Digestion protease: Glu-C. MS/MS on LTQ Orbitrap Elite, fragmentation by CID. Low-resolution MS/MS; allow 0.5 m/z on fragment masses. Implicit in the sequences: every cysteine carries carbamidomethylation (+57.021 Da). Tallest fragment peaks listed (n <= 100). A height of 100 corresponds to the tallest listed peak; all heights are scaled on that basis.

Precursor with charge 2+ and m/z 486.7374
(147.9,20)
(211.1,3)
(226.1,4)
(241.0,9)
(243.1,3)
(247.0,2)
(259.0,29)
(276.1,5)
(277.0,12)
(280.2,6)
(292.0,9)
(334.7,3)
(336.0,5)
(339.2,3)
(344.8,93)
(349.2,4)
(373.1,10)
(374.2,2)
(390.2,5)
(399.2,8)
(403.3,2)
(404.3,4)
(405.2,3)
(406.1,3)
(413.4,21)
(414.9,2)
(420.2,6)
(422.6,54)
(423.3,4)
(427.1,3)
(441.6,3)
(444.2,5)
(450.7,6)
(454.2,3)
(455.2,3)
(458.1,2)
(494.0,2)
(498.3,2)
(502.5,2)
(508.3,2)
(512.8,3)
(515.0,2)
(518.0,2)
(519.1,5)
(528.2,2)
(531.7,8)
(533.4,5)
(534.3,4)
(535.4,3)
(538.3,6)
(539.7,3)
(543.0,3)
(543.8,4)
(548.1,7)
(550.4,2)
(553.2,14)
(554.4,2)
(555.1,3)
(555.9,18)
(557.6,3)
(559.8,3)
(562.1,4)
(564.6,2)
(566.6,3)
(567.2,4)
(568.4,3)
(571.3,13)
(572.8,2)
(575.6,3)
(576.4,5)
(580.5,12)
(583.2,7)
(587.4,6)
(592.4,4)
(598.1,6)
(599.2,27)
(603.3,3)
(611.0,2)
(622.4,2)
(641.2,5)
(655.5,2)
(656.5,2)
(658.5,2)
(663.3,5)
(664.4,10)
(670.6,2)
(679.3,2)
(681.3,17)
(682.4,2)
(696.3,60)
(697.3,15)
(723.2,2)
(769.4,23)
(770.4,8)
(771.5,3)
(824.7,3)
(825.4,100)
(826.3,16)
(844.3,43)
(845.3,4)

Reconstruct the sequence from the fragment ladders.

Given a precursor m/z of 486.7374 and a charge of 2+, the neutral mass equals 971.460 Da.

Stepping through the y ions from the C-terminus, beginning from water plus a proton (19.018):
y1 147.9: +128.9 = E
y2 277.0: +129.1 = E
y3 390.2: +113.2 = L/I
y4 553.2: +163.0 = Y
y5 681.3: +128.1 = K/Q
y6 844.3: +163.0 = Y
What remains between the final y ion and the whole peptide (MH+)? 128.2 = a mass that would fit K/Q, or A + G

Reading from the N-terminal end, the b series starts at a proton (1.007):
b 292.0: +291.0 = a mass that would fit C(+57.02) + M, or K/Q + Y
b 420.2: +128.2 = K/Q
b 583.2: +163.0 = Y
b 696.3: +113.1 = L/I
b 825.4: +129.1 = E
MH+ less water exceeds the last b ion by 129.1, corresponding to E

That gives [128.2 Da]Y(K/Q)YLEE; these steps do not settle the rest. L stands for leucine or isoleucine, which have the same mass.

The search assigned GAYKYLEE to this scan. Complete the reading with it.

- GA: calculated 128.059, observed 128.2
Calculated mass 971.460 Da; observed 971.460 Da.

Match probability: 99%
Identified fragments: 825.4 -> b7 | 696.3 -> b6 | 422.6 -> y6++ | 844.3 -> y6 | 259.0 -> y2-H2O | 147.9 -> y1 | 681.3 -> y5 | 697.3 -> b6 13C | 553.2 -> y4 | 277.0 -> y2 | 373.1 -> y3-NH3 | 292.0 -> b3 | 583.2 -> b5 | 420.2 -> b4 | 390.2 -> y3 | 663.3 -> y5-H2O | 845.3 -> y6 13C | 554.4 -> y4 13C | 374.2 -> y3-NH3 13C | 682.4 -> y5 13C | 679.3 -> b6-NH3